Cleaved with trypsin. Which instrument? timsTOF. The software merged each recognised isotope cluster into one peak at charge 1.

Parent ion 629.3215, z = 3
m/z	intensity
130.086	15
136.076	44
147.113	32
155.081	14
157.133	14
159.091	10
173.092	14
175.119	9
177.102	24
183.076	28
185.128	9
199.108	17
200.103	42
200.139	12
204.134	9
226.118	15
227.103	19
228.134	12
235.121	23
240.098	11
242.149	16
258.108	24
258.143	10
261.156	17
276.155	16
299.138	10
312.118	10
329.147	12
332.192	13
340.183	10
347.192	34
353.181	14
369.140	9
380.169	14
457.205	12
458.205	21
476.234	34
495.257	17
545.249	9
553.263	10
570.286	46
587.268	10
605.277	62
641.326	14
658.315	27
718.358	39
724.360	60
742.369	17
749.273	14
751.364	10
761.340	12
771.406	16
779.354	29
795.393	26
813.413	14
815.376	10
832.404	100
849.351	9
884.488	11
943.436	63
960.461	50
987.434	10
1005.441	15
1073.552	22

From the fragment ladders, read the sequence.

Given a precursor m/z of 629.3215 and a charge of 3+, the neutral mass equals 1884.943 Da.

Take water plus a proton (19.018) as the start and read the y series from the C-terminus:
y1 147.113: +128.095 = K
y2 276.155: +129.042 = E
y3 347.192: +71.037 = A
y4 476.234: +129.042 = E
y5 605.277: +129.043 = E
y6 718.358: +113.081 = L/I
y7 832.404: +114.046 = N
y8 960.461: +128.057 = Q
y9 1073.552: +113.091 = L/I
What is left from the last y ion to MH+: 812.40 = an unresolved gap

b ladder as read from the N-terminus, with a proton (1.007) as the base:
b2 200.103: +199.096 = a mass that would fit A + Q
b3 329.147: +129.044 = E
b4 457.205: +128.058 = Q
b5 570.286: +113.081 = L/I
b6 641.326: +71.040 = A
b7 742.369: +101.043 = T
b8 813.413: +71.044 = A

The steps fix [199.096 Da]EQLATALQNLEEAEK, where a mass stands for residues that they leave open. Read L as L or I.

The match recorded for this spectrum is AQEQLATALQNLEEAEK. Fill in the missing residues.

- AQ: calculated 199.096, observed 199.096
The whole peptide comes to 1884.943 Da, against 1884.943 measured.

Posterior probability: 99%
Assigned peaks:
147.11  y1
276.16  y2
347.19  y3
476.23  y4
605.28  y5
718.36  y6
832.40  y7
960.46  y8
1073.55  y9
200.10  b2
329.15  b3
457.21  b4
570.29  b5
641.33  b6
742.37  b7
813.41  b8
130.09  y1-NH3
258.14  y2-H2O
587.27  y5-H2O
815.38  y7-NH3
943.44  y8-NH3
183.08  b2-NH3
312.12  b3-NH3
553.26  b5-NH3
724.36  b7-H2O
795.39  b8-H2O
155.08  int. AT-H2O
157.13  int. LA-CO
173.09  int. AT
185.13  int. LA
200.14  int. NL-CO
228.13  int. NL
240.10  int. QE-H2O
242.15  int. QL
258.11  int. QE